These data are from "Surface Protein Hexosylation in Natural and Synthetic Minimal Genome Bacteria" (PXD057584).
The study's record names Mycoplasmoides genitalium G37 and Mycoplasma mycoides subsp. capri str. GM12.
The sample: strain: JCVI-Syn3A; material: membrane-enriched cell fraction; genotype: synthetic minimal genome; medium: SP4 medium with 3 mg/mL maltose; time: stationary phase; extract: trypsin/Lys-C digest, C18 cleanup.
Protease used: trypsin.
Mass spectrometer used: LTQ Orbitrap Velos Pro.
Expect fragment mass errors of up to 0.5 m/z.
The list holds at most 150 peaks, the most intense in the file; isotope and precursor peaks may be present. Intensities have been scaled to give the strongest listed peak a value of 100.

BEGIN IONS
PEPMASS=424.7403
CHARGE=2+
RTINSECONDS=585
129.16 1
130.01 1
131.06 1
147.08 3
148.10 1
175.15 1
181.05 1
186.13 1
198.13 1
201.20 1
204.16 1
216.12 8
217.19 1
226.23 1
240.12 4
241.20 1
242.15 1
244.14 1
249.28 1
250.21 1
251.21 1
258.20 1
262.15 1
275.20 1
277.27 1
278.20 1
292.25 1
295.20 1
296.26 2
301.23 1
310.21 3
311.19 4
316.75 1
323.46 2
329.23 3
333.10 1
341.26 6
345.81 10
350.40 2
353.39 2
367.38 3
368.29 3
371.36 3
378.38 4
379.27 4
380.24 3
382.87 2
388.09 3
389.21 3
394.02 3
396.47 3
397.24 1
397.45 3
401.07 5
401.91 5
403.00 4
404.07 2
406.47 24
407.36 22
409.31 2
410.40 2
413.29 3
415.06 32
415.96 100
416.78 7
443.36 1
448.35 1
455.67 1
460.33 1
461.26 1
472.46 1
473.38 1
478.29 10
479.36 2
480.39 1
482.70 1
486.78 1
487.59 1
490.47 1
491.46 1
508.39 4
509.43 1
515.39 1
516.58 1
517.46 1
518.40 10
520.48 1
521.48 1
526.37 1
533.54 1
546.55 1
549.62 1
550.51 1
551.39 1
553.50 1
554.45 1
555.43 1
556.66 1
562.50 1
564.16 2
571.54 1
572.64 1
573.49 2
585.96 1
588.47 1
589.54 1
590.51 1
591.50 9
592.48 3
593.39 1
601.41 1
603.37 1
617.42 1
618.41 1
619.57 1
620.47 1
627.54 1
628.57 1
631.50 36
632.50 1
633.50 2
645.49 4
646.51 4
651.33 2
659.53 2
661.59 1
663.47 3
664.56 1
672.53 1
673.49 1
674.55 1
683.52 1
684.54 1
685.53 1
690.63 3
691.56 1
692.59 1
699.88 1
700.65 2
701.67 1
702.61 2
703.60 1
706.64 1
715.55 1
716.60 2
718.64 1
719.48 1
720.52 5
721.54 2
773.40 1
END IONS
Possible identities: {"GTVLHHGK": 0.99}
PTMs: none; Chemical formula: C37H61N13O10; Intensity explained: 33%; Bond coverage: 6 of 7; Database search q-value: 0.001; Protein: HAD hydrolase, IIB family protein (TS59_0086, A0AAE2EHU3); Location: 14-21; Observed mass: 847.466 Da
Marked peaks: 147.08 [y1], 341.26 [y3], 345.81 [y6++], 371.36 [b4], 415.96 [prec-H2O++], 478.29 [y4], 479.36 [y4 iso1], 508.39 [b5], 509.43 [b5 iso1], 591.50 [y5], 592.48 [y5 iso1], 645.49 [b6], 690.63 [y6], 691.56 [y6 iso1]